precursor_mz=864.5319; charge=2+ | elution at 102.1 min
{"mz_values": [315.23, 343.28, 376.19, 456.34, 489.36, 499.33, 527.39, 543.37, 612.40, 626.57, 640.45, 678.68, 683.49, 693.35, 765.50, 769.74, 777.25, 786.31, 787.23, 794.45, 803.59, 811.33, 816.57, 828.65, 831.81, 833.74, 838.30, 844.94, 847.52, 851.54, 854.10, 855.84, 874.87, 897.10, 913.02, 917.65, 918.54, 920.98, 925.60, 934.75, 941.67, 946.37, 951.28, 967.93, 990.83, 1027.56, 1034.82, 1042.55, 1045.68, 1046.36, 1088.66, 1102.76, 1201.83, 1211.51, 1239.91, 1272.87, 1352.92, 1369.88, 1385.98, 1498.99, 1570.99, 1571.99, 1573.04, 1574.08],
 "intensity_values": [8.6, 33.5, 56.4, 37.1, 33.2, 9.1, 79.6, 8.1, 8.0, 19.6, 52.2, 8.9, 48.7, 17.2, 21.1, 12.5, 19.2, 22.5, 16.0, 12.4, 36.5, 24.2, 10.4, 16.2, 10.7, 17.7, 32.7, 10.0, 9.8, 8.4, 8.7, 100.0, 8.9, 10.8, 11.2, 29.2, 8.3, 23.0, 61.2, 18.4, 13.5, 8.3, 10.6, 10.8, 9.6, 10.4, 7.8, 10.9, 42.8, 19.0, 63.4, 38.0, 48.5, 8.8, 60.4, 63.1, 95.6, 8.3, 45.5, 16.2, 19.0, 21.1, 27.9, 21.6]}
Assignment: [TMT6plex]-LLALYNQGHIK[TMT6plex], probability 0.90 or [TMT6plex]-IIMTVFTFGIK[TMT6plex], probability 0.05
More than one sequence is compatible with the scan.
Formula: C75[13C]8H136N18[15N]2O19
Monoisotopic mass: 1727.0500 Da
Matched intensity: 68%
Backbone bonds with an ion: 10 of 10
Stretches of unproven order: none
Fragment assignments (first sequence):
315.23 a1+
343.28 b1+
376.19 y1+
456.34 b2+
489.36 y2+
499.33 a3+
527.39 b3+
612.40 a4+
626.57 y3+
640.45 b4+
683.49 y4+
794.45 y5-NH3+
803.59 b5+
811.33 y5+
855.84 p-H2O++
917.65 b6+
918.54 b6+ 13C
925.60 y6+
1027.56 b7-H2O+
1045.68 b7+
1088.66 y7+
1102.76 b8+
1201.83 y8+
1239.91 b9+
1272.87 y9+
1352.92 b10+
1385.98 y10+

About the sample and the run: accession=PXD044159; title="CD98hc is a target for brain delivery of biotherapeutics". Taxon: Homo sapiens. The proteins had been digested by trypsin. Instrument used: Orbitrap Fusion. Fragmentation used: CID. Expect fragment mass errors of up to 0.5 m/z.